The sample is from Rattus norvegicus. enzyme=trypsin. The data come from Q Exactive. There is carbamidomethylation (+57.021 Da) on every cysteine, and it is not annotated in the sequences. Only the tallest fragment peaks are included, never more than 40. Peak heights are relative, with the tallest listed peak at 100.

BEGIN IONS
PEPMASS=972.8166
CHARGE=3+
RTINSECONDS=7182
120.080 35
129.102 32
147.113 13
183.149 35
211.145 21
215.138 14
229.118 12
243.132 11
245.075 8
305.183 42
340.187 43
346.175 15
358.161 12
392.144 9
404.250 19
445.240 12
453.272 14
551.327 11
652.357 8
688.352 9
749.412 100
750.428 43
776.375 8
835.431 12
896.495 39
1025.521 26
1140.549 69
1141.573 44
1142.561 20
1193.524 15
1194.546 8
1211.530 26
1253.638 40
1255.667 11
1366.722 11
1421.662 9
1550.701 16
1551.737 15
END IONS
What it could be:
1. IKESETFSDSSPIEIIDEFPTFVSAK, high, 99%
Modifications: none | Molecular formula: C132H202N28O46 | Error: -1.7 ppm | Protein match: Reticulon-4 (Rtn4, Q9JK11) | Organism: Rattus norvegicus | Residues the ladder does not order: I1-T6, S8-S11, P12-I13, S24-A25
What each peak is: 120.08 is imm F | 129.10 is y1-H2O | 147.11 is y1 | 183.15 is PI-CO internal | 211.15 is PI internal | 215.14 is IE-CO internal | 229.12 is ID internal | 243.13 is IE internal | 245.08 is DE internal | 305.18 is y3 | 340.19 is PIE internal | 346.18 is FPT internal | 358.16 is IDE internal | 392.14 is DEF internal | 404.25 is y4 | 453.27 is PIEI internal | 551.33 is y5 | 652.36 is y6 | 688.35 is b6 | 749.41 is y7 | 835.43 is b7 | 896.50 is y8 | 1025.52 is y9 | 1140.55 is y10 | 1193.52 is b11-H2O | 1211.53 is b11 | 1253.64 is y11 | 1366.72 is y12 | 1421.66 is b13 | 1550.70 is b14